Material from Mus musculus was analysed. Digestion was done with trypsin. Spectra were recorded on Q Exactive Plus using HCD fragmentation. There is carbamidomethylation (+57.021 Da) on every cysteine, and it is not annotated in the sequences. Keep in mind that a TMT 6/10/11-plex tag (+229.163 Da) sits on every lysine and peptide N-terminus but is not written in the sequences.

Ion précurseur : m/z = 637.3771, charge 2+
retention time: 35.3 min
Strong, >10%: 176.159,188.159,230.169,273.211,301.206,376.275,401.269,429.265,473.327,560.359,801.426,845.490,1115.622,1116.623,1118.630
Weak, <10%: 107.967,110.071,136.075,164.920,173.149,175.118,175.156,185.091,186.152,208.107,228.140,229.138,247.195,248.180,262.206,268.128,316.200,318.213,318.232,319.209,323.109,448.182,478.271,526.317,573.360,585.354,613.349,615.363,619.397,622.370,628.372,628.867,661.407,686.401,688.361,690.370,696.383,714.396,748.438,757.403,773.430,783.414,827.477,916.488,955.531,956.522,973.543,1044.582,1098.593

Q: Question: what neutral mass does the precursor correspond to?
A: From (m/z − 1.00728) × 2 we get 1272.740 Da.

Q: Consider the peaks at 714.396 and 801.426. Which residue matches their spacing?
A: The gap amounts to 87.030; the matching residue is serine (S) at residue mass 87.032.

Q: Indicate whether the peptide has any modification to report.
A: No.

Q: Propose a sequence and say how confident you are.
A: AQPSTSPK
Assignment confidence: 99%

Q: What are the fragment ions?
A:
mz,ion
230.169,cleaved tag
429.265,b2
473.327,y2
301.206,b1
845.490,y6
273.211,a1
401.269,a2
560.359,y3
376.275,y1
801.426,b6
628.867,parent-17^2+
714.396,b5
613.349,b4
661.407,y4
748.438,y5
628.372,parent-18^2+
956.522,y7-17
783.414,b6-18
773.430,a6
585.354,a4
973.543,y7
686.401,a5
827.477,y6-18
478.271,y7-18^2+
185.091,internal PS
696.383,b5-18
526.317,b3
955.531,y7-18

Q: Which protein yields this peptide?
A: Cytoplasmic 60S subunit biogenesis factor ZNF622 (Znf622, Q91VY9), residues 140 to 147; the same sequence is also encoded elsewhere (other genes: 1).

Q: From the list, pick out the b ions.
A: b1, b2, b3, b4, b5 and b6.

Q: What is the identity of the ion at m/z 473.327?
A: The peak at m/z 473.327 comes from y2, that is, the last 2 residues (PK), charge 1+.